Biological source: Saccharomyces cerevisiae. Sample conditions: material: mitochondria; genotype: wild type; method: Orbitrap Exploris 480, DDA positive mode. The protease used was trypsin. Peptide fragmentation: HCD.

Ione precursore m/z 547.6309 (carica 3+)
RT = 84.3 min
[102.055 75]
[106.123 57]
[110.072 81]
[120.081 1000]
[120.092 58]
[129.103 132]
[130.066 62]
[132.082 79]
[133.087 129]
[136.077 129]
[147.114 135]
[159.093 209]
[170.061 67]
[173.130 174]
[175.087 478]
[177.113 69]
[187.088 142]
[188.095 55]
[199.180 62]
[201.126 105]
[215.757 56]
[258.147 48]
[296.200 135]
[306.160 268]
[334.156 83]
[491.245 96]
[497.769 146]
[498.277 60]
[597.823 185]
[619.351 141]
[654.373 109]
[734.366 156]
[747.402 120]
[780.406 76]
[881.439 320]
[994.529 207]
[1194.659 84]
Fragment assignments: {"147.114": "y1+", "491.245": "y4+", "619.351": "y5+", "734.366": "y6+", "881.439": "y7+", "994.529": "y8+", "497.769": "y8++", "1194.659": "y10+", "597.823": "y10++", "654.373": "y11++", "747.402": "y12++", "334.156": "b2+", "129.103": "y1-H2O+", "306.160": "a2+", "173.130": "int(LS-CO)", "201.126": "int(LS)", "120.081": "imm. F", "159.093": "imm. W"}
Ranking:
1. FWLSLLFDKDQTK: 99%
Calculated monoisotopic mass: 1639.8610 Da; Mass error: +6.0 ppm; Cleavages seen: 9 of 12; Taxon: Saccharomyces cerevisiae; Neutral mass: 1639.871 Da